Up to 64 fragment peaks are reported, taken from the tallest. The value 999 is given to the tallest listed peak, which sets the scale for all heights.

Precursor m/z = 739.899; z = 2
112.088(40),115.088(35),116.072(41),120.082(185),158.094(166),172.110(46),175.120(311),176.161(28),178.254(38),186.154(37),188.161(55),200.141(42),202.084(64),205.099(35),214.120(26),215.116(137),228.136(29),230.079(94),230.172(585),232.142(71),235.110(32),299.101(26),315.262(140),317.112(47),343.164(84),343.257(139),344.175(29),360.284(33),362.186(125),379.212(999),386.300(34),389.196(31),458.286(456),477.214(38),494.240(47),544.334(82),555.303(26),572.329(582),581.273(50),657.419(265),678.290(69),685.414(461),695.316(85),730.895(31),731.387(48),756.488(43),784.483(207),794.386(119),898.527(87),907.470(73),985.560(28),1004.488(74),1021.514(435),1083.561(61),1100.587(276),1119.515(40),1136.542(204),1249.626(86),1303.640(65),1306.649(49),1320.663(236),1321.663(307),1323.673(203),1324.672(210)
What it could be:
1. [+229.1629]-LDNIVNSDFGR - almost certain, 99%
Formula: C61[13C]4H104N17[15N]O21; Calculated monoisotopic mass: 1477.7728 Da; Share of listed intensity explained: 82%; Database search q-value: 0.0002; Source protein: Asparagine--tRNA ligase (asnS, Q24MK1); Protein's organism: Desulfitobacterium hafniense; Observed mass: 1477.783 Da; Residues whose order the peaks leave open: none
Ions assigned: 112.09 immonium R-NH3; 120.08 immonium F; 158.09 y1-NH3; 175.12 y1; 200.14 internal-NI-CO; 202.08 internal-NS; 205.10 internal-FG; 214.12 internal-VN; 215.12 y2-NH3; 228.14 internal-NI; 230.08 internal-DN; 230.17 cleaved tag; 232.14 y2; 299.10 internal-NSD-H2O; 315.26 a1; 317.11 internal-NSD; 343.16 internal-DNI; 343.26 b1; 362.19 y3-NH3; 379.21 y3; 458.29 b2; 477.21 y4-NH3; 494.24 y4; 544.33 a3; 555.30 b3-NH3; 572.33 b3; 581.27 y5; 657.42 a4; 678.29 y6-NH3; 685.41 b4; 695.32 y6; 730.90 precursor-H2O^2; 731.39 precursor-NH3^2; 756.49 a5; 784.48 b5; 794.39 y7; 898.53 b6; 907.47 y8; 985.56 b7; 1004.49 y9-NH3; 1021.51 y9; 1083.56 b8-NH3; 1100.59 b8; 1119.52 y10-NH3; 1136.54 y10

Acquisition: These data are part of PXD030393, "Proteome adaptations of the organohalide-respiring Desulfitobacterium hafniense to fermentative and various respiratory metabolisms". The sample comes from Desulfitobacterium hafniense DCB-2. Sample details: strain: DCB-2; material: cells; extract: OFF-Gel peptide fraction; fraction: 01. Proteolytic enzyme: trypsin. The mass spectrometer used was Orbitrap Fusion Lumos, with HCD as the fragmentation method.